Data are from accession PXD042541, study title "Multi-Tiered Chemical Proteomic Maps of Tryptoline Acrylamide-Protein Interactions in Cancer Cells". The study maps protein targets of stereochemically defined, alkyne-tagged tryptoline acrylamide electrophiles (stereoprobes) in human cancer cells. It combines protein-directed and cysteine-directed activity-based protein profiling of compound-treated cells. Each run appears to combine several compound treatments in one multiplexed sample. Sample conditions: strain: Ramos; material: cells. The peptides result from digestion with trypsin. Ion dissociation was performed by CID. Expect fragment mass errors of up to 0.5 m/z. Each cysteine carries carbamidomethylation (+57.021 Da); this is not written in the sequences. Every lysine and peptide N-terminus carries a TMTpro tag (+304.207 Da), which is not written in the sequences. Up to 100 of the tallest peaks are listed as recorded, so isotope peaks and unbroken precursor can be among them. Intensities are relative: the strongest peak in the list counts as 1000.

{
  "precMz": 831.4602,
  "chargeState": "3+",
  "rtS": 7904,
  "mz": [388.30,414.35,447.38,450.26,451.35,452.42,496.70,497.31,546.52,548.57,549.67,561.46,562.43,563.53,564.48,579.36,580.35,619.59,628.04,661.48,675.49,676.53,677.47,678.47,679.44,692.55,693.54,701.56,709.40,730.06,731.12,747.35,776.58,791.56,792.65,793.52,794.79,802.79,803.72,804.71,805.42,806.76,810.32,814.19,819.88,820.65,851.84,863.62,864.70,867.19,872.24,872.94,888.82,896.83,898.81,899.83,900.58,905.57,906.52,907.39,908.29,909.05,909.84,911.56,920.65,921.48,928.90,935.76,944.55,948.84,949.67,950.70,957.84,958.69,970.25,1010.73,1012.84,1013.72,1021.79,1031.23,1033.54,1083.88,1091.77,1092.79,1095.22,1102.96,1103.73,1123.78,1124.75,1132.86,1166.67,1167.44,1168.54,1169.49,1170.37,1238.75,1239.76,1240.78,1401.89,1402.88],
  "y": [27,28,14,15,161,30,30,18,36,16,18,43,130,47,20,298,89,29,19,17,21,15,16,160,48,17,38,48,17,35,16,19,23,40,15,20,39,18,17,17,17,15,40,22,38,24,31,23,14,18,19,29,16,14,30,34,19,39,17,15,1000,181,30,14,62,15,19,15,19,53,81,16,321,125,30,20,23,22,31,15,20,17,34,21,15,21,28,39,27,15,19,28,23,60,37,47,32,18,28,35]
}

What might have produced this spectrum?
AAVETSFLDYGENLVQK (99%)

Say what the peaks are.
908.29 b14++ | 957.84 b15++ | 579.36 y2 | 451.35 y1 | 678.47 y3 | 562.43 b8++ or y2-NH3 | 580.35 y2 isotope | 701.56 b10++ | 679.44 y3 isotope | 1238.75 b9 | 561.46 y2-H2O | 791.56 y4 | 905.57 y5 | 1123.78 b8 | 730.06 b11++ | 1091.77 y7 | 1239.76 b9 isotope | 452.42 y1 isotope | 1401.89 b10 | 1124.75 b8 isotope | 776.58 b5 | 863.62 b6 | 675.49 b4 | 1092.79 y7 isotope | 906.52 y5 isotope | 792.65 y4 isotope | 864.70 b6 isotope

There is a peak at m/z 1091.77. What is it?
m/z 1091.77 is y7: the last 7 residues (GENLVQK), charge 1+.